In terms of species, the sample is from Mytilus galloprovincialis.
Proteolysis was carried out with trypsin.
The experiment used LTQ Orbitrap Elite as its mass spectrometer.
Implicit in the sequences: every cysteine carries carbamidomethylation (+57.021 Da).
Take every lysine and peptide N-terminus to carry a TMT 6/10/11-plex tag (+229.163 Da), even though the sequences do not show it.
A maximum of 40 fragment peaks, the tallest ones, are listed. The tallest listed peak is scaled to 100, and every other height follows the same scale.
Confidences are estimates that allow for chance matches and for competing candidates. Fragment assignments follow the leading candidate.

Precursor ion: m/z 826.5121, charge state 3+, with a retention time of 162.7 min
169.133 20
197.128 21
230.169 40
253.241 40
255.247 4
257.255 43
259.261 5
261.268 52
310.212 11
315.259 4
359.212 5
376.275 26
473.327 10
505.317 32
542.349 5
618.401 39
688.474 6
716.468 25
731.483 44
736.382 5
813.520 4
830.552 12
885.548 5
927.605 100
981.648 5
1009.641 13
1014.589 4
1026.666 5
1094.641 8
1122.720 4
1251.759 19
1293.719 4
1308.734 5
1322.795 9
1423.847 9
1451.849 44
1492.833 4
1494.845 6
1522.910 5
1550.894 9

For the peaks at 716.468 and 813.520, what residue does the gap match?
The spacing comes out at 97.052. That corresponds to proline (P), residue mass 97.053.

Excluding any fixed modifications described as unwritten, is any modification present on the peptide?
None to report.

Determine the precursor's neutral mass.
Computed: 2476.514 Da. Method: (m/z − 1.00728) × 3.

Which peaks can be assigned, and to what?
169.133 (int PV-CO); 197.128 (int PV); 230.169 (whole tag); 310.212 (int PVL); 359.212 (b1); 376.275 (y1); 505.317 (y2); 618.401 (y3); 688.474 (a2); 716.468 (b2); 731.483 (y4); 813.520 (b3); 830.552 (y5); 927.605 (y6); 981.648 (a5); 1009.641 (b5); 1026.666 (y7); 1122.720 (b6); 1251.759 (b7); 1322.795 (b8); 1423.847 (a9); 1451.849 (b9)

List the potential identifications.
EKPPVLEAEVPVILEK [near certain]

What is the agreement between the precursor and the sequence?
The theoretical m/z is 826.5114, which gives an error of +0.8 ppm.

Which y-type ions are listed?
y1, y2, y3, y4, y5, y6 and y7.

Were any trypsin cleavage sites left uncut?
No missed cleavages.

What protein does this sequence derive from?
H15 domain-containing protein (MGAL_10B093804, A0A8B6DHD7), residues 49 to 64.